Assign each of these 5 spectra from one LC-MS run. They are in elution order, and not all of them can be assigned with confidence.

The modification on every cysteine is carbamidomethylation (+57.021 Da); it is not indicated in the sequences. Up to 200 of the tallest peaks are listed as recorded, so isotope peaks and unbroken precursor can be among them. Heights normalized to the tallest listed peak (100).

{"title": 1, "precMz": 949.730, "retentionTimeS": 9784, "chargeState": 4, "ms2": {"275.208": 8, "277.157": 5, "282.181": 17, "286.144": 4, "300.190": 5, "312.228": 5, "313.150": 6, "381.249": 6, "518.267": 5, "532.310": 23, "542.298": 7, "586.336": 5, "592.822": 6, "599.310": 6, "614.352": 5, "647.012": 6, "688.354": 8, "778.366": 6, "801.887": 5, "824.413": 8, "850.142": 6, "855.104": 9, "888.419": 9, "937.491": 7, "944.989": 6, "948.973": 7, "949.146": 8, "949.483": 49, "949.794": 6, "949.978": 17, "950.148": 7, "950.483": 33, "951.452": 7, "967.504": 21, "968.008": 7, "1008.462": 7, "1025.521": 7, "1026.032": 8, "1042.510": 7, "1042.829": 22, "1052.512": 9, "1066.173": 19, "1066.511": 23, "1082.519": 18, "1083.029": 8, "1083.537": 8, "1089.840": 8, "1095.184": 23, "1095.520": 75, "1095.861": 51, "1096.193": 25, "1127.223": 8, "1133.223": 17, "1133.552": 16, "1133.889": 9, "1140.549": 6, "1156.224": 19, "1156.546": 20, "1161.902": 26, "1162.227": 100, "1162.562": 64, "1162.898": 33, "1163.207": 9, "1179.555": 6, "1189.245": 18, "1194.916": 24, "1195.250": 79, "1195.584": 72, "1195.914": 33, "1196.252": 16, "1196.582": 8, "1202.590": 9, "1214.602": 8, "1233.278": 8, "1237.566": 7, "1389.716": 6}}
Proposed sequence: VLVSLSAGGRDEGNYLDDALVRQDAQDLYEAGEKK at M+1, fairly confident
Explained intensity: 67%
Cleavages seen: 13 of 34
From protein: Annexin A4 (ANXA4, P09525)
Residues: 151-185
Protein's organism: Homo sapiens
Stretches of unproven order: V1-L2, S4-L5, G8-E12, G13-L16, A19-Q26, Y29-E30, A31-E33
Fragment annotation: 275.208 y2; 282.181 internal LVS-H2O; 300.190 internal LVS; 312.228 b3; 381.249 b4-H2O; 532.310 y5; 592.822 b12 2+; 824.413 y7; 937.491 y8; 944.989 parent-H2O 4+; 949.483 parent 4+; 967.504 y17 2+; 968.008 y17 2+ M+1; 1042.510 y28 3+; 1052.512 y9; 1066.173 y29 3+; 1066.511 y29 3+ M+1; 1082.519 y19 2+; 1083.029 y19 2+ M+1; 1083.537 y19 2+ M+2; 1095.184 y30 3+; 1095.520 y30 3+ M+1; 1095.861 y30 3+ M+2; 1096.193 y30 3+ M+3; 1161.902 y32 3+; 1162.227 y32 3+ M+1; 1162.562 y32 3+ M+2; 1162.898 y32 3+ M+3; 1194.916 y33 3+; 1195.250 y33 3+ M+1; 1195.584 y33 3+ M+2; 1195.914 y33 3+ M+3

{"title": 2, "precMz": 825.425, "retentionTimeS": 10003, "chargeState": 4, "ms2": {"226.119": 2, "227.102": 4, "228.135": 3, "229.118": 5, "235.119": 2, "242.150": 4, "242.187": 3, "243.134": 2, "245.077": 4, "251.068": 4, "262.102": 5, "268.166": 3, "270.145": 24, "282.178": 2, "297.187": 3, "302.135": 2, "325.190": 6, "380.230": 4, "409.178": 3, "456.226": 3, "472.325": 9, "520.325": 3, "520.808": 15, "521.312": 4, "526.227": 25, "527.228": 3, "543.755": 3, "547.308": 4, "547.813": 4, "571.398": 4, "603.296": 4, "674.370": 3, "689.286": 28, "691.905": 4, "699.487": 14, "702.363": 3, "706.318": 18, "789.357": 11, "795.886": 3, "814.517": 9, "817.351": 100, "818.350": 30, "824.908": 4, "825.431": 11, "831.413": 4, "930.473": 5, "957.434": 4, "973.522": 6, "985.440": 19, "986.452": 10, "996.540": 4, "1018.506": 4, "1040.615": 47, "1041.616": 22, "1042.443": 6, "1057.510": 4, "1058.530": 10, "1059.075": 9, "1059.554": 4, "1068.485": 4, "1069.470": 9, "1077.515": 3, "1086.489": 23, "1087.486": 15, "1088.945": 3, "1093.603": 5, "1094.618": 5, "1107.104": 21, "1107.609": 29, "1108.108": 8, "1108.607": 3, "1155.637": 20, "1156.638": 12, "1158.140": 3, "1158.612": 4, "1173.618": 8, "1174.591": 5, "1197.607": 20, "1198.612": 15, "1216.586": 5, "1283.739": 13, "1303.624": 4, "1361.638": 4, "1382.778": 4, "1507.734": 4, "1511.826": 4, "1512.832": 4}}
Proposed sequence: [Gln->pyro-Glu]-QREEYQPATPGLGMFVEVKDPEDKVILAR, confident
Explained intensity: 72%
Cleavages seen: 16 of 28
From protein: Transmembrane emp24 domain-containing protein 9 (TMED9, Q9BVK6)
Residues: 72-100
Protein's organism: Homo sapiens
Stretches of unproven order: Q1-E4, P7-A8, P10-L12, G13-V16, P21-E22, A28-R29
Fragment annotation: 226.119 internal QP; 227.102 internal PE; 228.135 internal GLG; 229.118 internal VE; 245.077 internal ED; 268.166 internal PGL; 270.145 internal PAT; 325.190 internal PGLG; 409.178 b6 2+; 456.226 internal PGLGM; 472.325 y4; 520.808 y9 2+; 521.312 y9 2+ M+1; 526.227 b4; 527.228 b4 M+1; 543.755 b9 2+; 571.398 y5; 603.296 internal PGLGMF; 689.286 b5; 691.905 y12 2+; 699.487 y6; 789.357 a6; 814.517 y7; 817.351 b6; 818.350 b6 M+1; 825.431 parent 4+; 973.522 y17 2+; 985.440 b8; 1018.506 b27 3+; 1040.615 y9; 1041.616 y9 M+1; 1068.485 b9-H2O; 1069.470 b9-NH3; 1086.489 b9; 1087.486 b9 M+1; 1107.104 y20 2+; 1107.609 y20 2+ M+1; 1108.108 y20 2+ M+2; 1108.607 y20 2+ M+3; 1155.637 y10; 1156.638 y10 M+1; 1283.739 y11; 1511.826 y13; 1512.832 y13 M+1

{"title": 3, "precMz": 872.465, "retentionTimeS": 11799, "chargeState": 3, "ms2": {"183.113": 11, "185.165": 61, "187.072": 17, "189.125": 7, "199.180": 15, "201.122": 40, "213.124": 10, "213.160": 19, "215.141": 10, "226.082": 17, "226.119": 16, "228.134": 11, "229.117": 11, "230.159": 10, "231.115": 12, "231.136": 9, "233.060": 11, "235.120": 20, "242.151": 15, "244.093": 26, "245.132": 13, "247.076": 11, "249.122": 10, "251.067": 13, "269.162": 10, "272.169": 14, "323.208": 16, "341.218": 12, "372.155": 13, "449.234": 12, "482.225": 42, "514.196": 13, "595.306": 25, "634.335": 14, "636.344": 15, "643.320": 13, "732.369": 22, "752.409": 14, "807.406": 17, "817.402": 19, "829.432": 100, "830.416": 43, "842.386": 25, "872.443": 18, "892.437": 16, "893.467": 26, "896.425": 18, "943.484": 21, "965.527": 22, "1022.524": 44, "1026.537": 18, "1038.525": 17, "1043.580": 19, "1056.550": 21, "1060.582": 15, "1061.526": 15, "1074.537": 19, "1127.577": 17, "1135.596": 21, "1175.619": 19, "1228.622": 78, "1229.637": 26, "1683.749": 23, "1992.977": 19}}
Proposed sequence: INKLMNESLMLVTALNPHIGYDK at M+1, fairly confident
Explained intensity: 29%
Cleavages seen: 8 of 22
From protein: Fumarate hydratase, mitochondrial (FH, P07954)
Residues: 445-467
Protein's organism: Homo sapiens
Stretches of unproven order: I1-N2, K3-V12, L15-N16, G20-K23
Fragment annotation: 228.134 b2; 482.225 y4; 595.306 y5; 732.369 y6; 829.432 y7; 893.467 b16 2+; 1026.537 b9-NH3; 1038.525 y9-H2O; 1056.550 y9; 1127.577 y10; 1228.622 y11

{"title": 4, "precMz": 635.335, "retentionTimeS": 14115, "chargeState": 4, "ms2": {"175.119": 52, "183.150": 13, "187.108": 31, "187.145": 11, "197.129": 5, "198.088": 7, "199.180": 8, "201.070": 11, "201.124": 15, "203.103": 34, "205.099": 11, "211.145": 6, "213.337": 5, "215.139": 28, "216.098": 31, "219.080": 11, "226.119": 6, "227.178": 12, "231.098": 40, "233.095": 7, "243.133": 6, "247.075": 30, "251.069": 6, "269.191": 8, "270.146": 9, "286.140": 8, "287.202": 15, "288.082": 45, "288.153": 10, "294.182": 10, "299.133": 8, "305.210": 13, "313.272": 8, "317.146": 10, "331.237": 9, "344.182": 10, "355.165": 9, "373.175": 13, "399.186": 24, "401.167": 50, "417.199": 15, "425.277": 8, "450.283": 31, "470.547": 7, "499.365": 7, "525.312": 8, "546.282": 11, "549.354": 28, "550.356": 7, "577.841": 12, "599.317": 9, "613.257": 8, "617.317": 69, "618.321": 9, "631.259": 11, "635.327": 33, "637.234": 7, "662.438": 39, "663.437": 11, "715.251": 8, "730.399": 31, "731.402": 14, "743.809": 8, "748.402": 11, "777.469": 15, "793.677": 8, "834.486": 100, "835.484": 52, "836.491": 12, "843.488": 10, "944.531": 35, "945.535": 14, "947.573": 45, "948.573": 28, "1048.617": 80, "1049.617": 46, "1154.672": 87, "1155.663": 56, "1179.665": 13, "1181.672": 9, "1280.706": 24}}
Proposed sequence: SVTELN[Deamidated]GDIITNTMTLGDIVFKR, confident
Explained intensity: 49%
Cleavages seen: 14 of 22
From protein: Fatty acid-binding protein, liver (FABP1, P07148)
Residues: 100-122
Protein's organism: Homo sapiens
Stretches of unproven order: S1-V2, L5-I10, T11-N12, F21-K22
Fragment annotation: 175.119 y1; 187.108 b2; 270.146 b3-H2O; 286.140 internal LN[Deamidated]G; 288.082 internal N[Deamidated]GD; 288.153 b3; 299.133 internal TNT-H2O; 317.146 internal TNT; 344.182 internal TEL; 399.186 b4-H2O; 401.167 internal LN[Deamidated]GD; 417.199 b4; 450.283 y3; 549.354 y4; 550.356 y4 M+1; 662.438 y5; 663.437 y5 M+1; 748.402 y13 2+; 777.469 y6; 834.486 y7; 835.484 y7 M+1; 836.491 y7 M+2; 947.573 y8; 948.573 y8 M+1; 1048.617 y9; 1049.617 y9 M+1; 1179.665 y10; 1280.706 y11

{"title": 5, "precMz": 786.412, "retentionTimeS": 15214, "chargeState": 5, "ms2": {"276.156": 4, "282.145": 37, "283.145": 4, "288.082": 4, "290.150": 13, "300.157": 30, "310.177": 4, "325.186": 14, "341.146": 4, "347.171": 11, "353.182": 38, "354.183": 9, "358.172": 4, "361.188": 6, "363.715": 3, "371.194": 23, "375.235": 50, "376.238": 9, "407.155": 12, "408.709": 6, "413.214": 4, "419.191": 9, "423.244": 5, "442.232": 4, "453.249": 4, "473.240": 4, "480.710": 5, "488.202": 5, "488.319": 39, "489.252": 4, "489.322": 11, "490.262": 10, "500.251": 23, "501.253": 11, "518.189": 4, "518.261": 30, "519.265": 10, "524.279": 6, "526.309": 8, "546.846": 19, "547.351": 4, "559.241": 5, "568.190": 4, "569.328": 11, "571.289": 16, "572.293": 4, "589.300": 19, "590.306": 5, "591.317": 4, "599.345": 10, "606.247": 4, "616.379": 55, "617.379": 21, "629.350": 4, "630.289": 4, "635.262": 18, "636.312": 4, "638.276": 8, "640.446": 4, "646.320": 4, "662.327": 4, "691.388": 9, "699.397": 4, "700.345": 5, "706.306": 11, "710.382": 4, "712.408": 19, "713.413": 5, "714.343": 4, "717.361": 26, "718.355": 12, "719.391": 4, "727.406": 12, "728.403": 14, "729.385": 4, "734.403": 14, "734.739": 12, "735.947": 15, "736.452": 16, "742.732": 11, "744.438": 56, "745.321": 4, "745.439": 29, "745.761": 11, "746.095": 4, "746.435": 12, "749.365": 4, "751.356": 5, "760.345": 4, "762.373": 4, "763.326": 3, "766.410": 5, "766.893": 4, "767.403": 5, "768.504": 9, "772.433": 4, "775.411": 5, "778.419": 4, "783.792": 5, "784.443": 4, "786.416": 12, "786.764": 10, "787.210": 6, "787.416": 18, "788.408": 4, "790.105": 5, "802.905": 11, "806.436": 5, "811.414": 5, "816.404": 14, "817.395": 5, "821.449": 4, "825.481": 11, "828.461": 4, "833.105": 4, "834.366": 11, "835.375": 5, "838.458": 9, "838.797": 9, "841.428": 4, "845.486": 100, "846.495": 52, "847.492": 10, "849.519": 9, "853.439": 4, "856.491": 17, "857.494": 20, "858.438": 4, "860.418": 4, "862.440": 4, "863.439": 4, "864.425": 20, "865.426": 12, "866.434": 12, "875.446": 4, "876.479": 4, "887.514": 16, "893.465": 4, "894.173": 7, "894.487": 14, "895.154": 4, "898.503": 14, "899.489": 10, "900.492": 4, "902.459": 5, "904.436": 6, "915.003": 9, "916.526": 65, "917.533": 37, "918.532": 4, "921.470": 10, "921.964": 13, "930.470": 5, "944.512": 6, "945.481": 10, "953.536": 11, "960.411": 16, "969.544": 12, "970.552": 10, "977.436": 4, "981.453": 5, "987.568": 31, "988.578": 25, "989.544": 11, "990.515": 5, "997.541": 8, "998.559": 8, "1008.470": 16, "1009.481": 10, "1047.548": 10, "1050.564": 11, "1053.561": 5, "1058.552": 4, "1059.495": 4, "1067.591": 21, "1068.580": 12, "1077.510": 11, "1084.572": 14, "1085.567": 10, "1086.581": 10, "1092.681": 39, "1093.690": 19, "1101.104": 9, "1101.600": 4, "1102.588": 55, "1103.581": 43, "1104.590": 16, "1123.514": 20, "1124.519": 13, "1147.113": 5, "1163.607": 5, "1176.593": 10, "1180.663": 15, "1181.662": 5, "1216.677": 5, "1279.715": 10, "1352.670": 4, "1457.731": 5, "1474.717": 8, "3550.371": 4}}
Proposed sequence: QVAGTMKLELAQYREVAAFAQFGSDLDAATQQLLSR at M+1, tentative; or Q[Deamidated]VAGTMKLELAQYREVAAFAQFGSDLDAATQQLLSR, doubtful
Fragment annotation, assuming the first: 282.145 b3-NH3; 290.150 internal AAF; 300.157 internal EVA; 347.171 internal FAQ; 358.172 internal TQQ; 361.188 internal AAFA; 363.715 y6-H2O 2+; 371.194 internal EVAA; 375.235 y3; 376.238 y3 M+1; 407.155 internal FGSD; 423.244 y7 2+; 442.232 internal ELAQ; 488.319 y4; 489.322 y4 M+1; 519.265 internal AQYR; 616.379 y5; 617.379 y5 M+1; 727.406 y6-NH3; 728.403 y6-NH3 M+1; 744.438 y6; 745.439 y6 M+1; 802.905 y15-NH3 2+; 811.414 y15 2+; 828.461 y7-NH3; 845.486 y7; 846.495 y7 M+1; 847.492 y7 M+2; 875.446 y16 2+; 899.489 y8-NH3; 900.492 y8-NH3 M+1; 916.526 y8; 917.533 y8 M+1; 918.532 y8 M+2; 969.544 y9-H2O; 970.552 y9-H2O M+1; 987.568 y9; 988.578 y9 M+1; 990.515 y27 3+; 1084.572 y10-H2O; 1085.567 y10-H2O M+1; 1102.588 y10; 1457.731 y14-NH3

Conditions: Sample: Homo sapiens. Sample details: material: colon mucosa biopsy; clinical group: rheumatoid arthritis, gastrointestinal healthy; method: label-free LC-MS/MS, Q Exactive Plus, positive DDA. Protein digestion was performed with trypsin. Fragmented by HCD.